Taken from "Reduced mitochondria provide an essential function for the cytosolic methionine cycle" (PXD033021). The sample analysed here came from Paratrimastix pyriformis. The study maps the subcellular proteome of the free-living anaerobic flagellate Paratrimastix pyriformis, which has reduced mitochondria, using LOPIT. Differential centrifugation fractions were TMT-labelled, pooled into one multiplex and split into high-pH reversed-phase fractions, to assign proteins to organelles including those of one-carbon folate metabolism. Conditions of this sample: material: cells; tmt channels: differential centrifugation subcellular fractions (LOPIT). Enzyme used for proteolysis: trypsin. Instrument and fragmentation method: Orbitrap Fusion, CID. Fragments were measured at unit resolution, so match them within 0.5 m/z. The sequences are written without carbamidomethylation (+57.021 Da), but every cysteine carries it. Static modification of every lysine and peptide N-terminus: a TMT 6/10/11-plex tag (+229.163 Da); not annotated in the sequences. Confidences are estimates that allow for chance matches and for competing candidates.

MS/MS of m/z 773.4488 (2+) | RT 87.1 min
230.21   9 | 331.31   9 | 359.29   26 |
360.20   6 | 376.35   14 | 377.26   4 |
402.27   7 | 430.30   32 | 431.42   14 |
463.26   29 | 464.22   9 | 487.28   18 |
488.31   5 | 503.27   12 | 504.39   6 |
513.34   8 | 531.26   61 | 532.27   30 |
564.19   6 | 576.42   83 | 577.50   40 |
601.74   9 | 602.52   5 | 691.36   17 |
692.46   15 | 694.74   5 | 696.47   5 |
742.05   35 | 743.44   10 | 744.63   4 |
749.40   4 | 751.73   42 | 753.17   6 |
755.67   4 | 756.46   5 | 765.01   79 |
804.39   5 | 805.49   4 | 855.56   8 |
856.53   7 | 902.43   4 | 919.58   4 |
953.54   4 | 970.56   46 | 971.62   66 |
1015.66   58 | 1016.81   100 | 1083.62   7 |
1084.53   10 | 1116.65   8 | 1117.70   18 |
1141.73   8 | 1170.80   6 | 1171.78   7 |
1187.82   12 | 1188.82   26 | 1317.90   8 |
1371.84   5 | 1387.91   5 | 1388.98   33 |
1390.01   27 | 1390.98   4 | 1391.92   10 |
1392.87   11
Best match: EATPNIDISK
P(correct): 0.99
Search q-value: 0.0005
Protein: Ras-related protein Rab (PAPYR_3083, A0ABQ8UNR5)
Position in protein: 199-208
Neutral mass: 1544.883 Da
Labelled peaks: 331.31: a1 | 359.29: b1 | 360.20: b1 isotope | 376.35: y1 | 377.26: y1 isotope | 402.27: a2 | 430.30: b2 | 463.26: y2 | 464.22: y2 isotope | 503.27: a3 | 513.34: b3-H2O | 531.26: b3 | 576.42: y3 | 577.50: y3 isotope | 691.36: y4 | 855.56: b6 | 953.54: b7-NH3 | 970.56: b7 | 1015.66: y7 | 1083.62: b8 | 1116.65: y8 | 1187.82: y9